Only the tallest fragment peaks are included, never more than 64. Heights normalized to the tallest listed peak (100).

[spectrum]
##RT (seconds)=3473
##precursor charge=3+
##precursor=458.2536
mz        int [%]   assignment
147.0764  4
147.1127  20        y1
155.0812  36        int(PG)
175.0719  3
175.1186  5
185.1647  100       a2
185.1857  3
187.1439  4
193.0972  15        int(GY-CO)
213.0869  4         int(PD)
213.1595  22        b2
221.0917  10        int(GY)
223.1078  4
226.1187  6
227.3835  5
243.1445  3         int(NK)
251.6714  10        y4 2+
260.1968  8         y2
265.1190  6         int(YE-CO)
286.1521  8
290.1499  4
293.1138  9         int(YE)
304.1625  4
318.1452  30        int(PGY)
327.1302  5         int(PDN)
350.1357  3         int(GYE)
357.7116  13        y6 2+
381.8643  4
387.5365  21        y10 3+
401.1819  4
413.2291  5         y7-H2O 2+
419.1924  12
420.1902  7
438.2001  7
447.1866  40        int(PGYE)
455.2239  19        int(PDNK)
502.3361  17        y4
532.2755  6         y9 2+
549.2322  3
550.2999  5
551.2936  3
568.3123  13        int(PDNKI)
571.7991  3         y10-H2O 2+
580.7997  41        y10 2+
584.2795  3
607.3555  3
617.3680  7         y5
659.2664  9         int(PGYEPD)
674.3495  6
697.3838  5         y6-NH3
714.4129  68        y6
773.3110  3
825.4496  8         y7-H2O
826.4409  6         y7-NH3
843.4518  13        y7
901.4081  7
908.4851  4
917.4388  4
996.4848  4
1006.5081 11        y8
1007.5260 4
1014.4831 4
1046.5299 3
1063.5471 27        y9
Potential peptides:
  VLPGYEPDNKIK (prob. 99%)
Modifications: none
Elemental formula: C63H101N15O19
Calculated mass: 1371.7398 Da
Mass error: -0.6 ppm
Bonds covered: 9 of 11
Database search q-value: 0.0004
Protein match: UPF0371 protein SPD_0310 (SPD_0310, Q04MC1)
Taxon: Streptococcus pneumoniae
Observed mass: 1371.739 Da
Residues whose order the peaks leave open: V1-L2, N9-K10

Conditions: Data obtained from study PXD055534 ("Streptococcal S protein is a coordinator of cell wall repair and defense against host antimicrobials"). Biological source: Streptococcus pneumoniae D39. The sample: strain: D39; material: cell lysate; medium: C+Y medium; time: exponential phase (OD600 0.2); extract: GFP-Trap pull-down. Digestion enzyme: trypsin. Acquisition instrument: Orbitrap Exploris 480.